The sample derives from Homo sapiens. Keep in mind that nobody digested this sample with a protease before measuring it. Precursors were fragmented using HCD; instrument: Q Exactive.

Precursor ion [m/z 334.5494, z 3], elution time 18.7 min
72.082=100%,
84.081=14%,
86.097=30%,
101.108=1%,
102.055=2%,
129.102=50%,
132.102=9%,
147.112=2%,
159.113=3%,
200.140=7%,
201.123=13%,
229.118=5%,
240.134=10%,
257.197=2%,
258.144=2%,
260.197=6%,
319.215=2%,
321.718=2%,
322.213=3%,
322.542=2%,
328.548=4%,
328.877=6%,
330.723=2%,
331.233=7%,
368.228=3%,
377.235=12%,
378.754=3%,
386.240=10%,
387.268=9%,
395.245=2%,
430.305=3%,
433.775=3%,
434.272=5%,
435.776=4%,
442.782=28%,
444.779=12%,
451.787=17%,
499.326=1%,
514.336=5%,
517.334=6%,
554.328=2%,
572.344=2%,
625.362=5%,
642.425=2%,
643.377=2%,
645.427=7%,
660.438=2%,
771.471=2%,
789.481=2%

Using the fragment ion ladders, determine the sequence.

Charge 3+ and m/z 334.5494 put the neutral mass of the precursor at 1000.626 Da.

The y-ion series, read from the C-terminus, with a start of 19.018 (water plus a proton):
y1 132.102: +113.084 = L/I
y2 260.197: +128.095 = K
y3 331.233: +71.036 = A
y4 430.305: +99.072 = V
y5 517.334: +87.029 = S
y6 645.427: +128.093 = K
Gap from the last y ion to MH+: 356.21 = a stretch of undetermined residues

Take a proton (1.007) as the start and read the b series from the N-terminus:
b2 229.118: +228.111 = tentatively D + L/I, or E + V, or M + P, order unknown
b(n) 572.344: +343.226 = a stretch of undetermined residues

The complement of y 645.427 lies 128.10 from b 229.118: K

Combined: <228.111>KKSVAKL. These steps give only the mass of each gap. Leu and Ile weigh the same, so both are written L.

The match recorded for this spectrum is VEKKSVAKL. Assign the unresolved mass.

228.111 = VE (calculated 228.111)
Total: 1000.628 Da calculated, 1000.626 Da from the precursor.

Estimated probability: 0.99
Peak labels: 72.082 is Imm-V, 86.097 is Imm-L/I, 442.782 is y8-H2O^2+, 451.787 is y8^2+, 84.081 is Imm-K-NH3, 201.123 is a2, 386.240 is int EKK, 240.134 is int EK-H2O, 387.268 is y7^2+, 132.102 is y1, 200.140 is int AK, 645.427 is y6, 331.233 is y3, 328.877 is prec-NH3^3+, 260.197 is y2, 517.334 is y5, 229.118 is b2, 328.548 is prec-H2O^3+, 435.776 is b8^2+, 378.754 is y7-NH3^2+, 430.305 is y4, 368.228 is int EKK-H2O, 102.055 is Imm-E, 257.197 is int KK, 554.328 is b5-H2O, 572.344 is b5, 258.144 is int EK, 499.326 is y5-H2O, 101.108 is Imm-K